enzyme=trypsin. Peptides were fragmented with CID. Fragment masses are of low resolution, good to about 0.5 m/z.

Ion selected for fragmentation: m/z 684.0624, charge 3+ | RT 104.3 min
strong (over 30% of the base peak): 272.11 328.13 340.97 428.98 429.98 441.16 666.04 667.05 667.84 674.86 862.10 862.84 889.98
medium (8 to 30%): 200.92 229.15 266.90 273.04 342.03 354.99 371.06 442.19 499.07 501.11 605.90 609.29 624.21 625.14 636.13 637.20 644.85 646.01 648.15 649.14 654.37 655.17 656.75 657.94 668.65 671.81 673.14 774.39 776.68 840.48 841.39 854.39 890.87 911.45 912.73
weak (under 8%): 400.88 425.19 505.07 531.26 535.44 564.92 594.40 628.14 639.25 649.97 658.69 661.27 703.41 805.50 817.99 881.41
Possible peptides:
#1 DLVPIVADLLINQFGAVPR, 0.99
Molecular formula: C95H156N24O26; Mass error: +1.5 ppm; Matched intensity: 25%; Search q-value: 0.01; Order taken from the database: D1-L2, P4-V6, D8-L10, I11-N12, Q13-F14, P18-R19
Explained peaks: b2 = 229.15, y2 = 272.11, b3 = 328.13, y3 = 371.06, y4 = 442.19, y9++ = 501.11, a6 = 609.29, b6 = 637.20, y12++ = 671.81, y7 = 774.39, b14++ = 776.68, b16++ = 840.48, y16++ = 862.10, b17++ = 889.98, y17++ = 911.45